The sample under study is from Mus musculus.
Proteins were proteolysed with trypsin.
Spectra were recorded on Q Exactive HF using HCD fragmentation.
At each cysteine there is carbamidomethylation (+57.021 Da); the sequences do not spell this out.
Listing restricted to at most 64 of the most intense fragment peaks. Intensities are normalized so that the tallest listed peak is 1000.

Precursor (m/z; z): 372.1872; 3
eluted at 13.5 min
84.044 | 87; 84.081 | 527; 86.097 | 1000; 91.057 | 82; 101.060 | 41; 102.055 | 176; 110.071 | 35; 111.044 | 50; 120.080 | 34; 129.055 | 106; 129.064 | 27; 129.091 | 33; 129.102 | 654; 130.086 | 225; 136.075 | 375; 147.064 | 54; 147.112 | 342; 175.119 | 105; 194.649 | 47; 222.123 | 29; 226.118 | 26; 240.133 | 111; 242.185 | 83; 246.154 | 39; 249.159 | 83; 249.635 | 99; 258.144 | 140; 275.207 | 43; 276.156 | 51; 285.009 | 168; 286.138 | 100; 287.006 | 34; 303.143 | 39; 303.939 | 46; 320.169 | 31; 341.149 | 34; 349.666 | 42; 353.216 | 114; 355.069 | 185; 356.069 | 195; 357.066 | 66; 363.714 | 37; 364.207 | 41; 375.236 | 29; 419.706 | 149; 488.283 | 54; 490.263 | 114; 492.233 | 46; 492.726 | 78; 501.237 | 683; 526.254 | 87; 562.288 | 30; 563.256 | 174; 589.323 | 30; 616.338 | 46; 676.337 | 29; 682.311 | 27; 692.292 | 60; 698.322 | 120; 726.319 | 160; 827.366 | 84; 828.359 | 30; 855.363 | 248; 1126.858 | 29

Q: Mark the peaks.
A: 147.112 (y1), 276.156 (y2), 682.311 (y5), 419.706 (y6++), 501.237 (y7++), 562.288 (b4), 676.337 (b5), 129.102 (y1-H2O), 130.086 (y1-NH3), 258.144 (y2-H2O), 492.233 (y7-H2O++), 492.726 (y7-NH3++), 249.159 (a2), 320.169 (internal YR), 563.256 (internal YREN), 84.044 (E-H2O immonium), 84.081 (K-NH3 immonium), 86.097 (L/I immonium), 102.055 (E immonium), 136.075 (Y immonium)

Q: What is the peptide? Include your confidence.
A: LYRENYEK
Reliability: very strong